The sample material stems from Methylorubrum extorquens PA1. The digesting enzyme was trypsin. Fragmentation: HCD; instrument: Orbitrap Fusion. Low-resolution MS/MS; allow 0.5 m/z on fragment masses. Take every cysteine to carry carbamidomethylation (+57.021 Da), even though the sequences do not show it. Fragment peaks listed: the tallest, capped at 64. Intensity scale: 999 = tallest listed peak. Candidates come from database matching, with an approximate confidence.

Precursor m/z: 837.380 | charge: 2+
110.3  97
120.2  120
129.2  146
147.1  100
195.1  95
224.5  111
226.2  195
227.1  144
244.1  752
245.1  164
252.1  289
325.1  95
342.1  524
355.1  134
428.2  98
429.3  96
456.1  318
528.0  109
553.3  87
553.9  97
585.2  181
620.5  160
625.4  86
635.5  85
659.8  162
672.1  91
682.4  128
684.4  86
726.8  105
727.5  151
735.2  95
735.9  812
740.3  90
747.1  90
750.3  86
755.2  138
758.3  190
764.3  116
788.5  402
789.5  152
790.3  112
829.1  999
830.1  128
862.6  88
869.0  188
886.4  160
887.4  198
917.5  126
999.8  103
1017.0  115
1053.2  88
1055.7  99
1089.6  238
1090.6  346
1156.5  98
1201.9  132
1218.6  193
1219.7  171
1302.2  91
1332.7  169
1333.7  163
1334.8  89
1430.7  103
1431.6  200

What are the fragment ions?
147.1 = y1 +K, 244.1 = y2 +P, 620.5 = y5 +FTQ, 788.5 = y7 +PA, 917.5 = y8 +E, 1089.6 = y10 +GD, 1218.6 = y11 +E, 1332.7 = y12 +N, 342.1 = b3 +FGH, 456.1 = b4 +N, 585.2 = b5 +E, 886.4 = b8 +GDE, 528.0 = b10^2 +PA, 1430.7 = b13 +FTQ, 129.2 = y1-18, 226.2 = y2-18, 625.4 = b6-17, 740.3 = b7-17, 428.2 = a4, 110.3 = imm H, 789.5 = y7 isotope, 1219.7 = y11 isotope, 1333.7 = y12 isotope

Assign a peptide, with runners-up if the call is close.
1. FGHNEGDEPAFTQPK, secure

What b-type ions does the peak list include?
b3, b4, b5, b8, b10 and b13.

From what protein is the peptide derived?
2-oxoglutarate dehydrogenase E1 component (sucA, Q8KTE5), residues 504 to 518; the same sequence is also encoded elsewhere (other genes: 2).

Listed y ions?
y1, y2, y5, y7, y8, y10, y11 and y12.